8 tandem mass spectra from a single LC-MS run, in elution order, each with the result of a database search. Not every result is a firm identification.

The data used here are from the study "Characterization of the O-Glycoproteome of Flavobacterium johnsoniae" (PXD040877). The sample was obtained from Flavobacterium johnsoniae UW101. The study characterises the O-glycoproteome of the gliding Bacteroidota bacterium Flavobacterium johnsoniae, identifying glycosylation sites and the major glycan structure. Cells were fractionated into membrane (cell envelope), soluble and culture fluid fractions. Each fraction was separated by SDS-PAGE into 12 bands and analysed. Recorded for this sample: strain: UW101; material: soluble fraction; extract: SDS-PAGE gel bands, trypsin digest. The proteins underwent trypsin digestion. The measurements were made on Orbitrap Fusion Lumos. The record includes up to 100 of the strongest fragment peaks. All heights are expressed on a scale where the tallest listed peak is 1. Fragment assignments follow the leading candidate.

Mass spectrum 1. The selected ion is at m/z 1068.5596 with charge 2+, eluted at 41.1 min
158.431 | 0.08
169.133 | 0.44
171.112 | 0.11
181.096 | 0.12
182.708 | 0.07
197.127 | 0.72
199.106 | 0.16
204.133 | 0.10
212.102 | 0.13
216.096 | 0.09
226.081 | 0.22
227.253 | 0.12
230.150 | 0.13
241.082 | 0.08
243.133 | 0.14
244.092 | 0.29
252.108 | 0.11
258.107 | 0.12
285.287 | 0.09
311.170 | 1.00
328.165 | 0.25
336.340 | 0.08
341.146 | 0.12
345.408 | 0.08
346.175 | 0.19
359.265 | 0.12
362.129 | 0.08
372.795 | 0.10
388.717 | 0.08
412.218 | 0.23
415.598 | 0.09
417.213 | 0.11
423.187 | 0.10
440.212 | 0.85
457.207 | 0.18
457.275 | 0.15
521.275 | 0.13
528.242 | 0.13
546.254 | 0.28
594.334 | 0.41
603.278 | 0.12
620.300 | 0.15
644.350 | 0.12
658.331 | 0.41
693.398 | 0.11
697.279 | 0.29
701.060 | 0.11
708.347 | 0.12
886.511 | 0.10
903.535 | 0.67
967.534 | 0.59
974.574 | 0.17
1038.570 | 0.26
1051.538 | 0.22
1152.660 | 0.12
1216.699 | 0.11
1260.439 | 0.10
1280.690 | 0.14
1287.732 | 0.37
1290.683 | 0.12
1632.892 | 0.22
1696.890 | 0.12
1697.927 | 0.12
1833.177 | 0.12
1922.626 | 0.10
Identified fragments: 521.28 y4, 658.33 y5, 967.53 y8, 1038.57 y9, 1280.69 y11, 1696.89 y15, 197.13 b2, 311.17 b3, 440.21 b4, 457.28 y4-CH4SO, 594.33 y5-CH4SO, 693.40 y6-CH4SO, 903.54 y8-CH4SO, 974.57 y9-CH4SO, 1216.70 y11-CH4SO, 1287.73 y12-CH4SO, 1632.89 y15-CH4SO, 423.19 b4-NH3, 620.30 b6-H2O, 169.13 a2, 412.22 a4, 328.17 int(PTF-H2O), 341.15 int(NEP), 346.18 int(PTF), 417.21 int(PTFA), 546.25 int(PTFAE), 708.35 int(PLVHNM[+15.9949])
Possible identities:
* [+26.0157]-VANEPTFAELAPLVHNM[+15.9949]IK (very low, 35%)

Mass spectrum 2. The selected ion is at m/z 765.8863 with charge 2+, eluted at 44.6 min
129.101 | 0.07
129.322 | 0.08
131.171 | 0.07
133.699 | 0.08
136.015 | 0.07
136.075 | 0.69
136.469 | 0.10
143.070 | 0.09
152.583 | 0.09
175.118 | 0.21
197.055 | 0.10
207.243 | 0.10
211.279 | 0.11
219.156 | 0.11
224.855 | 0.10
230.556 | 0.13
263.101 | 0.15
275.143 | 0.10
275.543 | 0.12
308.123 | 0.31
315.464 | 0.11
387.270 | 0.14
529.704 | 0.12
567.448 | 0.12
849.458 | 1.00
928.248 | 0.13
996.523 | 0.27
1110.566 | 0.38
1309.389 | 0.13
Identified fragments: 175.12 y1, 387.27 y3, 849.46 y6, 996.52 y7, 1110.57 y8, 308.12 b3, 136.08 imm(Y)
Possible identities:
* SGYLNFPFW[+31.9898]IVR (fairly high, 85%)
Chemical formula: C75H103N17O18
Matched intensity: 57%
Backbone bonds with an ion: 6 of 11
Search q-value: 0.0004

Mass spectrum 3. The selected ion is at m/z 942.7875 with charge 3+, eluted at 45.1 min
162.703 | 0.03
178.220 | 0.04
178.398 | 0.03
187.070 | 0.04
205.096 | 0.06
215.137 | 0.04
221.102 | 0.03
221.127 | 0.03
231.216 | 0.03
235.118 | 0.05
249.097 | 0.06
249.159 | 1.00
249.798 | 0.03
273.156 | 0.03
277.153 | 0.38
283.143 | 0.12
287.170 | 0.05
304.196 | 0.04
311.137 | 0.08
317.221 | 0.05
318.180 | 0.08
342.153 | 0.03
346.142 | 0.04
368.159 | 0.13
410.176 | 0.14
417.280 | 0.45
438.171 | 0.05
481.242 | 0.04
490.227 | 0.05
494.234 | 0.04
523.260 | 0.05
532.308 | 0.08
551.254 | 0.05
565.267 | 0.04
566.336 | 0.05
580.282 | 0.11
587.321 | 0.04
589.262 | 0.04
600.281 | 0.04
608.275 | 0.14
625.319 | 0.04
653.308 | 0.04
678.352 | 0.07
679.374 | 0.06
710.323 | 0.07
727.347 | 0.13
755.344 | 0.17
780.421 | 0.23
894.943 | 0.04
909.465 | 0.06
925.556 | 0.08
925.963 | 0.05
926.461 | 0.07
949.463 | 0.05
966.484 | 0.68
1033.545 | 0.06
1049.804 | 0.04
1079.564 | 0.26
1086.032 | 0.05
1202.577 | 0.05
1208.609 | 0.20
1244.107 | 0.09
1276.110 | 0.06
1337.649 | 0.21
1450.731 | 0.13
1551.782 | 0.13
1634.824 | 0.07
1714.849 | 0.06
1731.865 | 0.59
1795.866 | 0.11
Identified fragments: 304.20 y2, 417.28 y3, 532.31 y4, 679.37 y5, 780.42 y6, 909.47 y7, 966.48 y8, 1079.56 y9, 1208.61 y10, 1337.65 y11, 1450.73 y12, 1551.78 y13, 1795.87 y15, 277.15 b2, 481.24 b4, 287.17 y2-NH3, 949.46 y8-NH3, 1634.82 y14-CH4SO, 1731.87 y15-CH4SO, 249.16 a2, 187.07 int(GE), 205.10 int(FG), 215.14 int(TL), 235.12 int(HP), 283.14 int(YF-CO), 311.14 int(YF), 318.18 int(FGL), 346.14 int(PM[+15.9949]T), 368.16 int(YFG), 438.17 int(GDQH)
Possible identities:
* LYFGLGDQHPM[+15.9949]TLEEIGETFDLTR[+28.0313] (medium, 80%)
* LYFGLGDQHP[+15.9949]MTLEEIGETFDLTR[+28.0313] (very low, 5%)

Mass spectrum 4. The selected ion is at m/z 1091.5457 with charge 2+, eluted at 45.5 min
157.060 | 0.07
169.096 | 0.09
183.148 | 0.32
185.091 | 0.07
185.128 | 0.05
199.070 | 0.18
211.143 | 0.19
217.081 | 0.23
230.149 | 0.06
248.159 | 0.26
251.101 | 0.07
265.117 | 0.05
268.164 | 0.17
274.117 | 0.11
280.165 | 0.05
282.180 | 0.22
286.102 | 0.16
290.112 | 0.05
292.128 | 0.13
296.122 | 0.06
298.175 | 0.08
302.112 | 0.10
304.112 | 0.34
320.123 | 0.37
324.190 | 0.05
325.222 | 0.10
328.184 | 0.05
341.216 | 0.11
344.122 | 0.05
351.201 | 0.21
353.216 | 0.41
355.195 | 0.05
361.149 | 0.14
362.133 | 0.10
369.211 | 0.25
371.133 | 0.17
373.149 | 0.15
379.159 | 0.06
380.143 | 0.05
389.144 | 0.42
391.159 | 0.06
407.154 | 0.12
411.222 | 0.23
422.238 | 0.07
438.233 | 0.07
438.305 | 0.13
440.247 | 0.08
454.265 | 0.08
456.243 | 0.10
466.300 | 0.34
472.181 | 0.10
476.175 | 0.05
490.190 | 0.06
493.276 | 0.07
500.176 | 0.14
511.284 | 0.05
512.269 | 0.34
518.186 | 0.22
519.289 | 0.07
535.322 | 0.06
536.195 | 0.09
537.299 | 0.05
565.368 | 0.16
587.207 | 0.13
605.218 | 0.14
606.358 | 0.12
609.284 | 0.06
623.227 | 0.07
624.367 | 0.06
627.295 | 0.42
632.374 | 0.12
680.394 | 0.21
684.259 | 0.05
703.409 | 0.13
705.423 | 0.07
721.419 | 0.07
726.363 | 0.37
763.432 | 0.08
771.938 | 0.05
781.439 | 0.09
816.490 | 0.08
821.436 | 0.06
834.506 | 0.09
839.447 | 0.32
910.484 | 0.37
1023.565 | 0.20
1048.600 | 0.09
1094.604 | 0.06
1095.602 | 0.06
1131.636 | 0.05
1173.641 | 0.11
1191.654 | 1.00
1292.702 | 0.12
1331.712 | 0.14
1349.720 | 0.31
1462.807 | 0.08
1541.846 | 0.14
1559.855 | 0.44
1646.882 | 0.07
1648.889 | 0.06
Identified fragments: 248.16 y2, 411.22 y3, 512.27 y4, 627.30 y5, 726.36 y6, 839.45 y7, 910.48 y8, 1023.57 y9, 1094.60 y10, 1191.65 y11, 1292.70 y12, 1349.72 y13, 1462.81 y14, 1559.86 y15, 1646.88 y16, 157.06 b2, 320.12 b3, 407.15 b4, 536.20 b5, 623.23 b6, 230.15 y2-H2O, 609.28 y5-H2O, 821.44 y7-H2O, 1173.64 y11-H2O, 1331.71 y13-H2O, 1541.85 y15-H2O, 302.11 b3-H2O, 389.14 b4-H2O, 518.19 b5-H2O, 605.22 b6-H2O, 292.13 a3, 379.16 a4, 169.10 int(PA), 183.15 int(PL-CO), 185.09 int(SP), 185.13 int(AL), 199.07 int(SE-H2O), 211.14 int(PL), 217.08 int(SE), 251.10 int(YS), 265.12 int(TY), 268.16 int(PLG), 280.17 int(SPL-H2O), 282.18 int(PAL), 286.10 int(SES-H2O), 298.18 int(SPL), 304.11 int(SES), 328.18 int(LVD), 353.22 int(PALA), 355.20 int(SPLG), 362.13 int(YSE-H2O), 369.21 int(PLGT), 380.14 int(YSE), 466.30 int(PALAL), 537.30 int(PLGTPA), 565.37 int(PALALV), 1095.60 y10 M+1
Possible identities:
* [+42.0106]-GGYSESPLGTPALALVDTYTK (fairly high, 90%)
Chemical formula: C98H152N22O34
Matched intensity: 73%
Backbone bonds with an ion: 18 of 20
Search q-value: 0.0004

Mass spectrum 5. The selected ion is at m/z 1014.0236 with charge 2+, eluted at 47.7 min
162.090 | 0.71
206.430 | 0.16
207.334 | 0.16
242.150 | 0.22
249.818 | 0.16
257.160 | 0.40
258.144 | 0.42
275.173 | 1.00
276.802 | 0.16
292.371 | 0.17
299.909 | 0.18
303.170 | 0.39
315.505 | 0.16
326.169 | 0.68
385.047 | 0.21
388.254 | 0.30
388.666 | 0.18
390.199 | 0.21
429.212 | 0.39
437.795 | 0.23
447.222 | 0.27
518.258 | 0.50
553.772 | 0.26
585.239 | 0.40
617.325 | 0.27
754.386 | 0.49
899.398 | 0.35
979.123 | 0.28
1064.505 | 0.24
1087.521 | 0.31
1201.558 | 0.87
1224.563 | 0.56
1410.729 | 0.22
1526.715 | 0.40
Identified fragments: 275.17 y2, 388.25 y3, 1410.73 y12, 303.17 b2, 390.20 b3, 447.22 b4, 518.26 b5, 617.33 b6, 754.39 b7, 1087.52 b10, 1201.56 b11, 1526.72 b14, 257.16 y2-H2O, 258.14 y2-NH3, 429.21 b4-H2O, 162.09 a1, 242.15 int(LQ), 326.17 int(PID)
Possible identities:
* [+42.0106]-FISGAVHFEGNPIDILQK (fairly high, 90%)
Chemical formula: C94H143N23O27
Matched intensity: 68%
Backbone bonds with an ion: 11 of 17
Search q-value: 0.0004

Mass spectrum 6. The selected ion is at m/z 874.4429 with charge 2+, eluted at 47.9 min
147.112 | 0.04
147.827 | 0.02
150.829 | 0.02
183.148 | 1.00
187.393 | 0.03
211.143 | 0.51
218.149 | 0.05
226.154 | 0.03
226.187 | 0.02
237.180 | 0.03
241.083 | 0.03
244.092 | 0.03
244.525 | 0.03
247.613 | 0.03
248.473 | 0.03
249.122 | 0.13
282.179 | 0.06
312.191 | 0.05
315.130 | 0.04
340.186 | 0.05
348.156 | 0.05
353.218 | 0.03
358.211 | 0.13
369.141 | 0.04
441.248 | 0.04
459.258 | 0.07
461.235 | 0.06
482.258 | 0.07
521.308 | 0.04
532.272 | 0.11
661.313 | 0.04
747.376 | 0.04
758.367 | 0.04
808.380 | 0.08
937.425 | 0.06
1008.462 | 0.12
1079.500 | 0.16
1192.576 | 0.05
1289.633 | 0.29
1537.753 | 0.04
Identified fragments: 147.11 y1, 218.15 y2, 461.24 y4, 532.27 y5, 661.31 y6, 808.38 y7, 937.43 y8, 1008.46 y9, 1079.50 y10, 1192.58 y11, 1289.63 y12, 1537.75 y14, 211.14 b2, 358.21 b3, 459.26 b4, 441.25 b4-H2O, 183.15 a2, 244.09 int(NE), 249.12 int(FT), 282.18 int(PIA), 312.19 int(TPI), 315.13 int(EAN), 348.16 int(AEF), 353.22 int(PIAA), 482.26 int(PIAAE)
Possible identities:
* [+26.0157]-AIFTPIAAEFEANEAK (fairly high, 85%)
Matched intensity: 88%
Backbone bonds with an ion: 13 of 15
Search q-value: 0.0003

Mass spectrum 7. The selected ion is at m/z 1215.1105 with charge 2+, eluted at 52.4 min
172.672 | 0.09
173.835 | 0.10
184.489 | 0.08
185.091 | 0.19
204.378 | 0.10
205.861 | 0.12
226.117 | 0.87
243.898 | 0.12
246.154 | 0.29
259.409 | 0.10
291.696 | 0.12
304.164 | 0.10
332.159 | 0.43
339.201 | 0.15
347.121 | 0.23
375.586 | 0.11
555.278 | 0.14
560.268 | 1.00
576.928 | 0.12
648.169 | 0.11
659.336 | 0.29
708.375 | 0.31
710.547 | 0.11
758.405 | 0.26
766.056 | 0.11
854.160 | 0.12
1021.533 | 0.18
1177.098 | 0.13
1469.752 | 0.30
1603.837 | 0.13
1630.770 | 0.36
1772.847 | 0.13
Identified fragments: 555.28 y5, 1469.75 y14, 185.09 b2, 332.16 b3, 560.27 b5, 659.34 b6, 758.41 b7, 304.16 a3
Possible identities:
* [+26.0157]-TGFIDVVAMPQTFGVATIYSASK (low, 40%)

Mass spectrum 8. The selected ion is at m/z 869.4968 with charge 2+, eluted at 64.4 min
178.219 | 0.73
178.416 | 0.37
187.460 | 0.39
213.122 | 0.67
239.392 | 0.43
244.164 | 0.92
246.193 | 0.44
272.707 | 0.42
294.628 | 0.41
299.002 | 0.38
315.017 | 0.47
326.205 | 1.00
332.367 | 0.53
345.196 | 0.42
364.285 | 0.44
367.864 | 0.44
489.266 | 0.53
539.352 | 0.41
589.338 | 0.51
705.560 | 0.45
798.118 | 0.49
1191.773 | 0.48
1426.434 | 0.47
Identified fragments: 244.16 y2, 539.35 y5, 213.12 b2, 326.21 b3, 489.27 b4
Possible identities:
* [+42.0106]-LGIYVIGFFFPVVPK (low, 40%)